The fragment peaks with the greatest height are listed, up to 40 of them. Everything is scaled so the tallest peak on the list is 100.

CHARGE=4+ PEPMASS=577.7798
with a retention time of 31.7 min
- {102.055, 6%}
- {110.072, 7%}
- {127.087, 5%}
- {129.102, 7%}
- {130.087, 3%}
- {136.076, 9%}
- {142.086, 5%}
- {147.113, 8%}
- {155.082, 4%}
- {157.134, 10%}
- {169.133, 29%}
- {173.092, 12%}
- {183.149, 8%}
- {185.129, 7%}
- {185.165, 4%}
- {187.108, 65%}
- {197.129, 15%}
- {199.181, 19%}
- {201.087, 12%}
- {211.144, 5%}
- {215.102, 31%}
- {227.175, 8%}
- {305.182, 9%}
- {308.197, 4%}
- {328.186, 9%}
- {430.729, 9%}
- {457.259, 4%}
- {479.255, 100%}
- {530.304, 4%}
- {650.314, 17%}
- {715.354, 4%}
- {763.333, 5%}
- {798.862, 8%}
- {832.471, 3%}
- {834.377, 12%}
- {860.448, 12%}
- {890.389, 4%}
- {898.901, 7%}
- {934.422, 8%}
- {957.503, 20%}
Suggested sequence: DVLLAEAANC[+57.0215]HYHVC[+57.0215]HISAK
ID confidence: high, 99%
Modified residues: carbamidomethylation on C10 and carbamidomethylation on C15
Formula: C99H154N30O30S2
Theoretical neutral mass: 2307.0889 Da
Explained intensity: 38%
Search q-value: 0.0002
Order taken from the database: D1-V2, A8-V14, C15-I17, S18-A19
Peak identities: 102.06 E immonium, 110.07 H immonium, 129.10 y1-H2O, 130.09 y1-NH3, 136.08 Y immonium, 147.11 y1, 187.11 a2, 215.10 b2, 305.18 y3, 328.19 b3, 715.35 y6, 798.86 y13(2+), 834.38 y14(2+), 890.39 y15-NH3(2+), 898.90 y15(2+), 934.42 y16(2+)

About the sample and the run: Protease for the digest: trypsin. Spectra from Q Exactive HF, fragmentation method HCD.